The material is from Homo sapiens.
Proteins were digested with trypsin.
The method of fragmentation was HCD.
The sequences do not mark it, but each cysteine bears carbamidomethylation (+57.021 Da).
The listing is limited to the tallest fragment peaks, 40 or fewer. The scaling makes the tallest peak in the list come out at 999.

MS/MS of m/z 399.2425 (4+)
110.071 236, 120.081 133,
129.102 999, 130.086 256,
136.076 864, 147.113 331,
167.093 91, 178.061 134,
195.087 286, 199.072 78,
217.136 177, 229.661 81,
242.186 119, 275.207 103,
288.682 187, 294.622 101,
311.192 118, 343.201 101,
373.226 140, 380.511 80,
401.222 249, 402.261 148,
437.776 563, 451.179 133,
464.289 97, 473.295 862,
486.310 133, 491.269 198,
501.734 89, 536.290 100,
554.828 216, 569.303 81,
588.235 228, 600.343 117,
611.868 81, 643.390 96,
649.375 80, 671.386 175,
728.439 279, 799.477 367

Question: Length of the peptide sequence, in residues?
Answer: It has 14 residues.

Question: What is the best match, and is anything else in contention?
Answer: LKMLYAATRATVKK
Confidence in the match: secure

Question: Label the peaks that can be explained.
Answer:
147.113  y1
275.207  y2
402.261  y7++
437.776  y8++
473.295  y9++
554.828  y10++
242.186  b2
373.226  b3
486.310  b4
649.375  b5
129.102  y1-H2O
130.086  y1-NH3
464.289  y9-H2O++
536.290  int. KMLY
136.076  imm(Y)

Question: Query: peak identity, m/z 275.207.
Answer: The signal at m/z 275.207 corresponds to y2, namely the last 2 residues (KK), charge 1+.

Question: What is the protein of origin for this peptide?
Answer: Twinfilin-2 (TWF2, Q6IBS0), residues 97 to 110.

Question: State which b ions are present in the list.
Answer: b2, b3, b4 and b5.